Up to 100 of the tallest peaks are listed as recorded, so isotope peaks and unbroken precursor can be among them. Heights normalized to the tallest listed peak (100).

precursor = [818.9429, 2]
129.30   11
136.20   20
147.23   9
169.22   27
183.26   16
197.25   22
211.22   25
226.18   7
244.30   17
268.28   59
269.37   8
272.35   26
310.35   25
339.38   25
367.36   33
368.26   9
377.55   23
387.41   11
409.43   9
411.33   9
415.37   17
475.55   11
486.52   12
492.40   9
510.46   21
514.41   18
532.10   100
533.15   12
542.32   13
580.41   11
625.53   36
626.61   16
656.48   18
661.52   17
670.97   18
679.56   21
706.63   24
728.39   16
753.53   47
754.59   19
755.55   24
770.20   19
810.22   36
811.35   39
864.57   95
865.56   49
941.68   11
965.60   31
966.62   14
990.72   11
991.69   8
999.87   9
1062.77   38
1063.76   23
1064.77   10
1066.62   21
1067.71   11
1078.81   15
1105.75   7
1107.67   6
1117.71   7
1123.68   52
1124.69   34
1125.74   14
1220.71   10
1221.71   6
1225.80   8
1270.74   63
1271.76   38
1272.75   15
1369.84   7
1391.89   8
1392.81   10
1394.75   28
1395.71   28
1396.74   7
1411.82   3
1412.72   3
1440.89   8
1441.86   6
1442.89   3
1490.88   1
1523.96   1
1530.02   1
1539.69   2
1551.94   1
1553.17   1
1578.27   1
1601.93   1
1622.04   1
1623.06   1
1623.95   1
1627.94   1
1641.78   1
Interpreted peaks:
272.35	y2 +PR
625.53	y5 +PQQ
864.57	y8 +PAA
965.60	y9 +T
1066.62	y10 +T
1123.68	y11 +G
1270.74	y12 +F
1369.84	y13 +V
1440.89	y14 +A
197.25	b2 +VP
268.28	b3 +A
367.36	b4 +V
514.41	b5 +F
941.68	b10
510.46	y4-H2O
1105.75	y11-H2O
755.55	b8-H2O
1220.71	b13-NH3
169.22	a2
339.38	a4
810.22	parent-H2O++
368.26	b4 isotope
626.61	y5 isotope
865.56	y8 isotope
966.62	y9 isotope
1067.71	y10 isotope
1124.69	y11 isotope
1221.71	b13-NH3 isotope
1271.76	y12 isotope
1441.86	y14 isotope
Putative IDs:
#1 VPAVFGTTPAAPQQPR (0.99)
Precursor mass error: -1.2 ppm
Intensity explained: 48%
Backbone bonds with an ion: 10 of 15
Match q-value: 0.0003
Precursor neutral mass: 1635.871 Da
Order not shown by the fragments: V1-P2, P9-A10, P12-Q14, P15-R16

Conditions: Organism(s): Arabidopsis thaliana. Anti-GFP or anti-MYC trap immunoprecipitation from 10-day-old seedlings in modified RIPA buffer; single SDS-PAGE gel slice, in-gel trypsin/LysC digestion; nanoLC C18 100-min gradient on Orbitrap Fusion, HCD MS/MS in ion trap. Sample details: material: seedlings; time: 10 days old. The protease used was trypsin. What were the spectra measured on? Orbitrap Fusion. Fragment masses are of low resolution, good to about 0.5 m/z.